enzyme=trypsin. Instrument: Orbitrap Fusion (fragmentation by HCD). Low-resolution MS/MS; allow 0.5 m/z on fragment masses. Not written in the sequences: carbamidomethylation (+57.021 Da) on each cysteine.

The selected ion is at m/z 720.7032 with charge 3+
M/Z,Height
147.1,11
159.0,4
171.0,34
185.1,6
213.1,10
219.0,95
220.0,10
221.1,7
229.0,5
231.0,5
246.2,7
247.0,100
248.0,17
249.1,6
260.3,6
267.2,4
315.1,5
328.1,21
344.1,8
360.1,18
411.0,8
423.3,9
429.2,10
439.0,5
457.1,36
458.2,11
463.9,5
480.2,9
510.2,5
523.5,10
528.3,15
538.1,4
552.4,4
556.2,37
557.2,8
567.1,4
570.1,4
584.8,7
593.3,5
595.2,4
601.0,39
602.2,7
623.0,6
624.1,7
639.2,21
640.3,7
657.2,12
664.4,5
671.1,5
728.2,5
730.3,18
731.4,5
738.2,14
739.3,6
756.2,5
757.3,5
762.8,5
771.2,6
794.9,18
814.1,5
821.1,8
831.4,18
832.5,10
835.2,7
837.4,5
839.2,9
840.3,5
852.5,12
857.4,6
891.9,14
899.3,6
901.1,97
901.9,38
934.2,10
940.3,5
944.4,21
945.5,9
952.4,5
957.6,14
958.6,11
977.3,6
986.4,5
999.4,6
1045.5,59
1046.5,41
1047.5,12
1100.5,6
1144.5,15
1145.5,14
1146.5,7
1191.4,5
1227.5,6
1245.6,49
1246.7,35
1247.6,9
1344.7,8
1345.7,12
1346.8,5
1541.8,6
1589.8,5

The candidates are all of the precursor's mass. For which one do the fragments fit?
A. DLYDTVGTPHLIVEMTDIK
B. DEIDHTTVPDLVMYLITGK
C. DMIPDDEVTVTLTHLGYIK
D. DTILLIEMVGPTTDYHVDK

C

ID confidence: 99%
Fragment matches:
y1+: 147.1
y3+: 423.3
y4+: 480.2
y5+: 593.3
y6+: 730.3
y7+: 831.4
y8+: 944.4
y9+: 1045.5
y9++: 523.5
y10+: 1144.5
y11+: 1245.6
y12+: 1344.7
y14++: 794.9
y15++: 852.5
y16++: 901.1
y16+++: 601.0
y17++: 957.6
b2+: 247.0
b3+: 360.1
b4+: 457.1
y16-H2O++: 891.9
b4-H2O+: 439.0
a2+: 219.0
a4+: 429.2
b4+ isotope: 458.2
y6+ isotope: 731.4
y7+ isotope: 832.5
y8+ isotope: 945.5
y9+ isotope: 1046.5
y11+ isotope: 1246.7